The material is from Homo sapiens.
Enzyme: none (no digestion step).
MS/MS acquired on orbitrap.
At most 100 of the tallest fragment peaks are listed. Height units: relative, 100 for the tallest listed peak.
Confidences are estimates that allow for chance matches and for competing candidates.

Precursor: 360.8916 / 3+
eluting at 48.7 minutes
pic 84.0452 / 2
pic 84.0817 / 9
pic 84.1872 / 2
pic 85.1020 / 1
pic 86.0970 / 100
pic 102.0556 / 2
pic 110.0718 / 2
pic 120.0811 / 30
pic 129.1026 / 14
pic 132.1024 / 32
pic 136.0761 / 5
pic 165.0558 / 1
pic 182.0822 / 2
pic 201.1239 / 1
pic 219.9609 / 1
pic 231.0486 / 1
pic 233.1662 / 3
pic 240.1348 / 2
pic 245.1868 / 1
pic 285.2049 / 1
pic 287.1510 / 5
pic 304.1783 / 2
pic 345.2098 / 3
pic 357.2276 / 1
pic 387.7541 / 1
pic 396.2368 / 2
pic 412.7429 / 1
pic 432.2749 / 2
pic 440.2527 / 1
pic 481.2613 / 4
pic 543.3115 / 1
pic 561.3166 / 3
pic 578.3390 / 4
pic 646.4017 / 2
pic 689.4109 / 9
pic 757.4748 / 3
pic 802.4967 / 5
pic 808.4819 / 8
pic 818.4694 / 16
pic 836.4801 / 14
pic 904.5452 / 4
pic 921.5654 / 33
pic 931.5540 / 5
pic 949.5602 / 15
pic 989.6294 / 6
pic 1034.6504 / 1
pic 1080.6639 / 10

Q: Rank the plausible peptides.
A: FRKEKFLL, 0.99

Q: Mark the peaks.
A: y1 (132.1024); y2 (245.1868); b2 (304.1783); b3 (432.2749); b4 (561.3166); b5 (689.4109); b5^2 (345.2098); b6 (836.4801); b7 (949.5602); b2-17 (287.1510); b6-18 (818.4694); b7-18 (931.5540); a6 (808.4819); a7 (921.5654); p (1080.6639); RK internal (285.2049); immonium E-18 (84.0452); immonium K-17 (84.0817); immonium L/I (86.0970); immonium E (102.0556); immonium F (120.0811)

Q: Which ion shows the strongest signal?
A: The annotation at m/z 86.0970 is immonium L/I, which stands for the immonium ion of leucine or isoleucine.